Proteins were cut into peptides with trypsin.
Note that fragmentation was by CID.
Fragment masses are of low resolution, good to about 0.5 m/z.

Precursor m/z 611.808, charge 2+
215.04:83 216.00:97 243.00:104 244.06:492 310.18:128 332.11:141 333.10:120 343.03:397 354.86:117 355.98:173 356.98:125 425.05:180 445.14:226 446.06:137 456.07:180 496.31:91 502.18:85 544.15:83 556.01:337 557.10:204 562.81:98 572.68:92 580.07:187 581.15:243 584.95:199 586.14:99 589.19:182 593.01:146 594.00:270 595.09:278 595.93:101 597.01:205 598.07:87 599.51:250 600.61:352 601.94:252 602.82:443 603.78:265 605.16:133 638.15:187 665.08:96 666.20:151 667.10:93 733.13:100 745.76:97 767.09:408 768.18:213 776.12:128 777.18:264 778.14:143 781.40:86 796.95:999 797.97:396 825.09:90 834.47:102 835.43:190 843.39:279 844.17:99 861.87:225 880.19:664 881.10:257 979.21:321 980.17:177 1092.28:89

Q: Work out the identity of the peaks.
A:
425.05	y3
638.15	y5
767.09	y6
880.19	y7
979.21	y8
244.06	b2
343.03	b3
456.07	b4
584.95	b5
216.00	a2
602.82	parent-H2O++
586.14	b5 iso1
768.18	y6 iso1
881.10	y7 iso1
980.17	y8 iso1

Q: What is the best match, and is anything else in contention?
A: {"GWVLENVDYK": "secure, 99%"}

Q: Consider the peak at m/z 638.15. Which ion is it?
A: m/z 638.15 represents y5, namely the last 5 residues (NVDYK), charge 1+.